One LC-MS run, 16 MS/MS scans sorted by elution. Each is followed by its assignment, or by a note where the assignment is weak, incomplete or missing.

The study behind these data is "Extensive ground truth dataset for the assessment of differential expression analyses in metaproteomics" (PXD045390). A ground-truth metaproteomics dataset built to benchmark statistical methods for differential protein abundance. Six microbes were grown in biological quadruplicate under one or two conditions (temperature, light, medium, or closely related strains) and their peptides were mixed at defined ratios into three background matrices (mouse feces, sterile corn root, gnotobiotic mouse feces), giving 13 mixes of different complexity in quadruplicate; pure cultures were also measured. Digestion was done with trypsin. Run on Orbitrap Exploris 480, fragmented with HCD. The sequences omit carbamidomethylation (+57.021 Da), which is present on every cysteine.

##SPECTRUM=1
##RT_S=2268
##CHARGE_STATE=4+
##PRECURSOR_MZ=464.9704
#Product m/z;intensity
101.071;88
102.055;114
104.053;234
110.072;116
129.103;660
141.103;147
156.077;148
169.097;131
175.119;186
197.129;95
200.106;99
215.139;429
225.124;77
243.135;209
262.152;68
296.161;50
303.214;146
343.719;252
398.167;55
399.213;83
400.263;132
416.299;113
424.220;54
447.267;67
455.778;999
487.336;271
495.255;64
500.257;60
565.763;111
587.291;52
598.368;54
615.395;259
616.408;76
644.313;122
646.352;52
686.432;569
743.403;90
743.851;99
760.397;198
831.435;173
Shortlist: no confident match

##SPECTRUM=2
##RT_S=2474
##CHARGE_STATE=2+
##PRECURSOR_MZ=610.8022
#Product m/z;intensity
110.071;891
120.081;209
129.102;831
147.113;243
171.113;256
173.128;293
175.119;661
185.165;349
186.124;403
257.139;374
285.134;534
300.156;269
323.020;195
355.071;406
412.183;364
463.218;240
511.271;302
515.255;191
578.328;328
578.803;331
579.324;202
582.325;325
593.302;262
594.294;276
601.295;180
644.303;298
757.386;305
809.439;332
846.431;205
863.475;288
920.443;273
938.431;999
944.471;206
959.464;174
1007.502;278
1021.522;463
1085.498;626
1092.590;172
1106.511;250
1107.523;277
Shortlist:
1) IGEYIESGSHK picked at isotope +1: very strong, 99%
Molecular formula: C53H82N14O19
Calculated monoisotopic mass: 1218.5881 Da
Intensity explained: 32%
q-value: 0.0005
Order not fixed by the main ion series: S7-H10
Matched peaks: imm. H 110.07, y1-H2O 129.10, y1 147.11, b2 171.11, b3 300.16, b4 463.22, y5 515.26, parent-H2O++ 601.30, y6 644.30, y7 757.39, y8 920.44, y10 1106.51, y10 isotope 1107.52

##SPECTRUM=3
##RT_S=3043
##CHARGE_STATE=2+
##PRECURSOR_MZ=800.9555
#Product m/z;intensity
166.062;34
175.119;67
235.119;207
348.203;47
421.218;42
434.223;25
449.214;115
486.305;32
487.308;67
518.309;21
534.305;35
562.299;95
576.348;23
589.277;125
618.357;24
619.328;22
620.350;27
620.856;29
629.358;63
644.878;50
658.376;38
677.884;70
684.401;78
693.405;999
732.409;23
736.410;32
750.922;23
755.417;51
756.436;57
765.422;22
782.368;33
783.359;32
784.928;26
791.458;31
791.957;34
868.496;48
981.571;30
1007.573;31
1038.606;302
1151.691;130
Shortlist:
1) RFSLDLLQIGPGQR picked at isotope +1: moderate, 75%
2) something unlisted: very weak, 25%
Matched peaks: y1 175.12, b5 619.33, b11++ 620.86, b6 732.41, y7 755.42, parent-H2O++ 791.46, parent-H2O++ isotope 791.96, y8 868.50, y9 981.57

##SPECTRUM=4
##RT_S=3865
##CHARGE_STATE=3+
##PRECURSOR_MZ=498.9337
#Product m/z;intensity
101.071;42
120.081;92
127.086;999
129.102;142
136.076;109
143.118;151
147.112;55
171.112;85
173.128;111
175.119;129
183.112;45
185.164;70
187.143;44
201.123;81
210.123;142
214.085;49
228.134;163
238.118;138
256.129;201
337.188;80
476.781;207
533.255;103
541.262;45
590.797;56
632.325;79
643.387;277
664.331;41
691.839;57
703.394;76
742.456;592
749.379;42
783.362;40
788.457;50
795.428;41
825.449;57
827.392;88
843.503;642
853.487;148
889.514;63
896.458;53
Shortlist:
1) IKSYEQLVDAAEK picked at isotope +1: moderate, 80%
2) something unlisted: very weak, 20%
Matched peaks: imm. Q 101.07, y1-H2O 129.10, imm. Y 136.08, y1 147.11, y5 533.26, y6 632.33, b6 749.38

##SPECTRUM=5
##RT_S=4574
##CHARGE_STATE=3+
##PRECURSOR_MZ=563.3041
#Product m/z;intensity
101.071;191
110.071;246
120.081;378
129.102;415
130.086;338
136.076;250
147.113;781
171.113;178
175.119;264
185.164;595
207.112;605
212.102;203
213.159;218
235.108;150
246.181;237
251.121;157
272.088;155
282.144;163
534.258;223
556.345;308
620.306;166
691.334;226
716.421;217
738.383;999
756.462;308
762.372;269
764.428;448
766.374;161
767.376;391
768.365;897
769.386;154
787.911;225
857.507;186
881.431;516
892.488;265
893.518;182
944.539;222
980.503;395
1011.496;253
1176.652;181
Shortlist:
1) GGPPTTPWHSLPQAIK picked at isotope +1: strong, 90%
Molecular formula: C78H119N21O21
Calculated monoisotopic mass: 1685.8889 Da
Intensity explained: 25%
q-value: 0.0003
Order not fixed by the main ion series: G1-P3, P4-T6, P7-W8, S10-L11, P12-I15
Matched peaks: imm. Q 101.07, imm. H 110.07, y1-H2O 129.10, y1-NH3 130.09, y1 147.11, b3 212.10, y5 556.35, y7 756.46, y8 893.52, y10 1176.65

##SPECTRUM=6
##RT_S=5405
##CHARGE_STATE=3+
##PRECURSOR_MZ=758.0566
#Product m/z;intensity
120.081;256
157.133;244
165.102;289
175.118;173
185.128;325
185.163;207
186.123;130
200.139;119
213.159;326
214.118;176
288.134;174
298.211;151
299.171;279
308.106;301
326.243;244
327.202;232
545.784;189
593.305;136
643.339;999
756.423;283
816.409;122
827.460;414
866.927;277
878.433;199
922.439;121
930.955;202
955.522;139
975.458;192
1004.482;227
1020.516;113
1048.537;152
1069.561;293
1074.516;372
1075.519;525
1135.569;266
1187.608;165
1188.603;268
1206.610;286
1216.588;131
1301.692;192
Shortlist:
1) IANLQTDITPDGPDYDIVRR: strong, 90%
Molecular formula: C98H158N28O34
Calculated monoisotopic mass: 2271.1495 Da
Intensity explained: 20%
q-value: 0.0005
Order not fixed by the main ion series: I1-A2, D7-D11, G12-R19
Matched peaks: a2 157.13, y1 175.12, b2 185.13, b3 299.17, y9++ 545.78, y14++ 816.41, y15++ 866.93, y16-NH3++ 922.44, y16++ 930.96

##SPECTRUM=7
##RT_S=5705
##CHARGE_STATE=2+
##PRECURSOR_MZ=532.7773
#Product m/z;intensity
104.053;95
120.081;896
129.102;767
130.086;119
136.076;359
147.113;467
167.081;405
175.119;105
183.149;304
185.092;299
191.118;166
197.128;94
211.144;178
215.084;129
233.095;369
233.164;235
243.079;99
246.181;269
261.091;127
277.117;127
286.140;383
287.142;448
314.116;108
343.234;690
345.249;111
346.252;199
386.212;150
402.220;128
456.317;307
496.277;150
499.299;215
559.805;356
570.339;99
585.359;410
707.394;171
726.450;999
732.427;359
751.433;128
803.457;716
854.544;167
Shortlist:
1) EMAFELPVK picked at isotope +1: very strong, 99%
Molecular formula: C49H78N10O14S
Calculated monoisotopic mass: 1062.5420 Da
Intensity explained: 49%
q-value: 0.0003
Order not fixed by the main ion series: E1-M2
Matched peaks: imm. M 104.05, imm. F 120.08, y1-H2O 129.10, y1-NH3 130.09, y1 147.11, internal LP-CO 183.15, internal PV 197.13, internal LP 211.14, a2 233.10, b2-H2O 243.08, y2 246.18, b2 261.09, internal FE 277.12, b3-H2O 314.12, y3 343.23, y4 456.32, y5 585.36, y6 732.43

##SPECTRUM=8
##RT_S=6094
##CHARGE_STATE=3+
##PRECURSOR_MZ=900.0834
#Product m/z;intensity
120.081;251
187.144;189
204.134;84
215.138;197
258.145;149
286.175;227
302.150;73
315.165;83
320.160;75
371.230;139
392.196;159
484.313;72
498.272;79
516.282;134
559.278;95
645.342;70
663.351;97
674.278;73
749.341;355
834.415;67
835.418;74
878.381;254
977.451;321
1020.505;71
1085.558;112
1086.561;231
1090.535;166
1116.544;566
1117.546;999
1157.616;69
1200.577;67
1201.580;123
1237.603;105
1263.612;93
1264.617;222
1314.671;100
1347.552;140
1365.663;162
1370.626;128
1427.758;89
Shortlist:
1) LADCSQNTAEGAELFIVEGDSAGGSAK picked at isotope +1: weak, 60%
2) something unlisted: weak, 40%
Matched peaks: imm. F 120.08, y7-H2O 559.28, y9 749.34, y10 878.38, y11 977.45, y12 1090.54, y13 1237.60, b13 1347.55

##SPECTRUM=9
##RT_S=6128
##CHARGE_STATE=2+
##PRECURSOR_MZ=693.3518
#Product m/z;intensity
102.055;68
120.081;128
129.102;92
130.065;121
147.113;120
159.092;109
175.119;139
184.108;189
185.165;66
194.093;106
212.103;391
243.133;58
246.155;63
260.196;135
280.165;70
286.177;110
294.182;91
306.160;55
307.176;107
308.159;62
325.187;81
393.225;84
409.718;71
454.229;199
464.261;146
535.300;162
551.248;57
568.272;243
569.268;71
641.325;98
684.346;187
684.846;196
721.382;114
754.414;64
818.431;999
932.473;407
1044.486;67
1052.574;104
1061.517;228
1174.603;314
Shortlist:
1) QT(-h2o)LENPWAAFAR: strong, 90%
Molecular formula: C64H92N18O17
Calculated monoisotopic mass: 1384.6888 Da
Intensity explained: 81%
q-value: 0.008
Order not fixed by the main ion series: Q1-T2
Matched peaks: imm. E 102.06, imm. F 120.08, imm. W 159.09, y1 175.12, a2 184.11, b2-H2O 194.09, b2 212.10, internal LE 243.13, y2 246.16, b3-H2O 307.18, b3-NH3 308.16, b3 325.19, y3 393.23, y7++ 409.72, b4 454.23, y4 464.26, y5 535.30, b5-NH3 551.25, b5 568.27, parent-H2O++ 684.35, parent-H2O++ isotope 684.85, y6 721.38, y7 818.43, y8 932.47, y9-NH3 1044.49, y9 1061.52, y10 1174.60

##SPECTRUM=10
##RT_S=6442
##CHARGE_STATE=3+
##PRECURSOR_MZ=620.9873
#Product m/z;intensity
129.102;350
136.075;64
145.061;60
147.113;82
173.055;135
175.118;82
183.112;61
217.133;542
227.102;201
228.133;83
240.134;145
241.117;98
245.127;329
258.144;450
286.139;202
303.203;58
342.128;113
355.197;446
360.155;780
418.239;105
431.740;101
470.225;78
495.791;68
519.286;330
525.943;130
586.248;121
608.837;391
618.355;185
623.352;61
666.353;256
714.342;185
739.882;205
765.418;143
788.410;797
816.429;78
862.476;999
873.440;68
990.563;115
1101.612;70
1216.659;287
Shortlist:
1) N(deam)GIPFDPEKPFVTSGVR: strong, 95%
Molecular formula: C85H129N21O26
Calculated monoisotopic mass: 1859.9418 Da
Intensity explained: 87%
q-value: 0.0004
Order not fixed by the main ion series: N1-G2, P7-E8, S14-V16
Matched peaks: a2 145.06, b2 173.06, y1 175.12, internal PF-CO 217.13, internal PE 227.10, internal PF 245.13, a3 258.14, b3 286.14, internal DPE 342.13, internal PEK 355.20, internal PFD 360.16, y4 418.24, y8++ 431.74, internal DPEK 470.23, y9++ 495.79, y5 519.29, y14+++ 525.94, internal PFDPE 586.25, y11++ 608.84, y6 618.36, y12++ 666.35, internal PFDPEK 714.34, y13++ 739.88, y7 765.42, y14++ 788.41, y8 862.48, y9 990.56, y10-H2O 1101.61, y11 1216.66

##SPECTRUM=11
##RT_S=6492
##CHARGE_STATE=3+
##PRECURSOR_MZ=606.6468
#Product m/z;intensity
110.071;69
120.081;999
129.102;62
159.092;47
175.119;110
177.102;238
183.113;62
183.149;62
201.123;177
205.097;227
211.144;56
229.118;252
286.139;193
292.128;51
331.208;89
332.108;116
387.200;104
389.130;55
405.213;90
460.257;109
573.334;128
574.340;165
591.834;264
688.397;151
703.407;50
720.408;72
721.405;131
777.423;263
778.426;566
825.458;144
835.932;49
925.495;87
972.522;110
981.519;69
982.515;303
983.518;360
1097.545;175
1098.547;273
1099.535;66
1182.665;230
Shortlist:
1) FGSEDVPIFHSLEIAR picked at isotope +1: strong, 90%
Molecular formula: C83H125N21O25
Calculated monoisotopic mass: 1815.9155 Da
Intensity explained: 40%
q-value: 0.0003
Order not fixed by the main ion series: F1-G2, E4-V6, P7-I8, S11-A15
Matched peaks: imm. H 110.07, imm. F 120.08, y1 175.12, a2 177.10, b2 205.10, b3 292.13, internal SED 332.11, internal GSED 389.13, y10++ 591.83, y6 688.40, y7 825.46, y8 972.52, y10 1182.67

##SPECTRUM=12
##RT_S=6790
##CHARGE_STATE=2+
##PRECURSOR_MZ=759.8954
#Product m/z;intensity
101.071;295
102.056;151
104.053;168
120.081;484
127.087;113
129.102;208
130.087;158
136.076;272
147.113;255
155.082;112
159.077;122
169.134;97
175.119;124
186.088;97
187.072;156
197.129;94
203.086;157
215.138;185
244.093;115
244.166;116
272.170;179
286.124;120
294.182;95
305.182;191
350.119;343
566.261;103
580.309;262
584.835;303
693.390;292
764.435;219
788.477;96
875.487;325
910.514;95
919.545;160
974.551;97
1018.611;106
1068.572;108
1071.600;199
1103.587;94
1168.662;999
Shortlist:
1) MAM(ox)PPVPEELFLK picked at isotope +1: strong, 95%
Molecular formula: C70H112N14O19S2
Calculated monoisotopic mass: 1516.7670 Da
Intensity explained: 54%
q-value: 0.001
Order not fixed by the main ion series: M1-A2, P7-L12
Matched peaks: imm. E 102.06, imm. M 104.05, imm. F 120.08, y1-H2O 129.10, y1-NH3 130.09, y1 147.11, internal PV-CO 169.13, internal PV 197.13, b2 203.09, b3-CH4SO 286.12, internal PPV 294.18, b3 350.12, y10++ 584.84, y7 875.49, y8 974.55, y9 1071.60, y10 1168.66

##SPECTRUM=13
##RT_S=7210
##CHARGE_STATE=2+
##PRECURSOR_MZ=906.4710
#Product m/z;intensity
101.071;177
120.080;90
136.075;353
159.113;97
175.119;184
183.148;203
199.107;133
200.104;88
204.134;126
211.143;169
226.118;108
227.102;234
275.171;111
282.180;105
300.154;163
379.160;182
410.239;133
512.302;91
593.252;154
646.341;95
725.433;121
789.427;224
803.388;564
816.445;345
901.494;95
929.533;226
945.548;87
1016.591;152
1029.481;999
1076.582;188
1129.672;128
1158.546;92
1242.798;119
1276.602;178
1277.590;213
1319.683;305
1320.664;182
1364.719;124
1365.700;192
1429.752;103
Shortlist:
1) GTYGIDQFIGIEELAGK picked at isotope +1: very strong, 99%
Molecular formula: C82H127N19O27
Calculated monoisotopic mass: 1809.9149 Da
Intensity explained: 28%
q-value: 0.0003
Order not fixed by the main ion series: G1-G4, D6-F8, G10-I11, E12-L14, G16-K17
Matched peaks: imm. Q 101.07, imm. F 120.08, imm. Y 136.08, y2 204.13, y3 275.17, internal GIE 300.15, b4 379.16, y6 646.34, y8 816.45, y9 929.53, y12 1319.68

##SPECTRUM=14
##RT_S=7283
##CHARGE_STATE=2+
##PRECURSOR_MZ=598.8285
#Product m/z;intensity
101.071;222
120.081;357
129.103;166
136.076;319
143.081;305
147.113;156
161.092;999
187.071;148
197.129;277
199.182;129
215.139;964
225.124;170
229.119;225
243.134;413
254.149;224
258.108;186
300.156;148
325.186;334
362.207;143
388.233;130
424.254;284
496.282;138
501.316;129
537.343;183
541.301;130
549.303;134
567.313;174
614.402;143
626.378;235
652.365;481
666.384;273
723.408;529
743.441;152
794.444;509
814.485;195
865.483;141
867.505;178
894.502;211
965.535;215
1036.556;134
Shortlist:
1) ELPGVAVLN(deam)AAAA: very strong, 98%
Molecular formula: C53H89N13O18
Calculated monoisotopic mass: 1195.6449 Da
Intensity explained: 52%
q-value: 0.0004
Order not fixed by the main ion series: E1-L2, P3-V5, L8-N9
Matched peaks: y2-H2O 143.08, y2 161.09, a2 215.14, b2-H2O 225.12, b2 243.13, internal PGV 254.15, internal N(deam)AA 258.11, internal LN(deam)A 300.16, internal PGVA 325.19, internal PGVAV 424.25, b5 496.28, internal PGVAVL 537.34, b6-H2O 549.30, b6 567.31, b7 666.38, b9 894.50, b10 965.54, b11 1036.56

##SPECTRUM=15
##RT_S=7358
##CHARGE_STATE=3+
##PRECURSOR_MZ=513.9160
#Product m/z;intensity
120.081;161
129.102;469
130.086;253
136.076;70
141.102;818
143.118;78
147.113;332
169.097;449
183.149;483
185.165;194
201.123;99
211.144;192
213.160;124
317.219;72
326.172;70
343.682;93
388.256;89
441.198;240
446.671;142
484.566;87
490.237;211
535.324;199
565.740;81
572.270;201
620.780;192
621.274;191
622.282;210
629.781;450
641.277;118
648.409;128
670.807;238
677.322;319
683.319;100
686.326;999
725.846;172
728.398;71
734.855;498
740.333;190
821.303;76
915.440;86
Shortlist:
1) APLDDINDIFAGLK plus a calcium ion in place of two protons (+37.947 Da), site not determined: strong, 90%
Matched peaks: imm. F 120.08, y1-H2O 129.10, y1-NH3 130.09, a2 141.10, y1 147.11, b2 169.10, internal PL-CO 183.15, internal PL 211.14, y3 317.22, internal PLD 326.17, y4 388.26, internal PLDD 441.20, y13+++ 490.24, y5 535.32, y10++ 572.27, y11-H2O++ 620.78, y11-NH3++ 621.27, y11++ 629.78, y6 648.41, y12-H2O++ 677.32, y12++ 686.33, y13-H2O++ 725.85, y13++ 734.86

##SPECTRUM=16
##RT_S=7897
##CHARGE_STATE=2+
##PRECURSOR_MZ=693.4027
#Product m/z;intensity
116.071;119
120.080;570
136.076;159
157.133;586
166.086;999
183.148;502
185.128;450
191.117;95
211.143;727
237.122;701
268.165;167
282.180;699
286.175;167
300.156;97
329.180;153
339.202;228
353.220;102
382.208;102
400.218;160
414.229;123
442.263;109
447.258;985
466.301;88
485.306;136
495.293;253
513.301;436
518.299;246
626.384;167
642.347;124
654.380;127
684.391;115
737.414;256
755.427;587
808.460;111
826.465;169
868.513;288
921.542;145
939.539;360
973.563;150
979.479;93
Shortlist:
1) AITAGVIEIAPLAF: very strong, 99%
Molecular formula: C66H108N14O18
Calculated monoisotopic mass: 1384.7966 Da
Intensity explained: 86%
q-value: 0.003
Order not fixed by the main ion series: A1-I2, A4-G5, P11-L12
Matched peaks: imm. F 120.08, a2 157.13, y1 166.09, internal PL-CO 183.15, b2 185.13, internal PL 211.14, y2 237.12, b3-H2O 268.17, internal IAP 282.18, b3 286.18, internal TAGV 329.18, b4-H2O 339.20, internal APLA 353.22, b5 414.23, y4 447.26, a6 485.31, b6-H2O 495.29, b6 513.30, y5 518.30, b7 626.38, parent-H2O++ 684.39, b8-H2O 737.41, b8 755.43, b9 868.51, b10-H2O 921.54, b10 939.54